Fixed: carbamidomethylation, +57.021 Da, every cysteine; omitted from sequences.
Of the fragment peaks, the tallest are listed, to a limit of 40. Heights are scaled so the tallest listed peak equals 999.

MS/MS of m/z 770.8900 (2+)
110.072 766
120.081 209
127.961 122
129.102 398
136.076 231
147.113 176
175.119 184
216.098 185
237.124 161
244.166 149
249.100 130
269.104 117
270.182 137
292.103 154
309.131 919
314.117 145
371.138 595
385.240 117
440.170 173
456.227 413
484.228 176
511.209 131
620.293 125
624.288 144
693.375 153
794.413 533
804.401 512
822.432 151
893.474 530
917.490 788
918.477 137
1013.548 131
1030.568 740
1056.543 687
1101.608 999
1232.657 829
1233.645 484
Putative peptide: [Carbamyl]-QHMALLCLGEIGR
Chance of being right: 85%
Formula: C64H109N21O19S2
Monoisotopic mass: 1539.7650 Da
Intensity explained: 52%
Residues the ladder does not order: Q1-H2, C7-G12
Explained peaks: 110.07 [imm H] | 175.12 [y1] | 269.10 [internal-HM] | 292.10 [b2-NH3] | 309.13 [b2] | 440.17 [b3] | 511.21 [b4] | 624.29 [b5] | 804.40 [y7] | 917.49 [y8] | 1013.55 [y9-NH3] | 1030.57 [y9] | 1101.61 [y10] | 1232.66 [y11]

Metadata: The peptides result from digestion with trypsin. Instrument for these spectra: Q Exactive.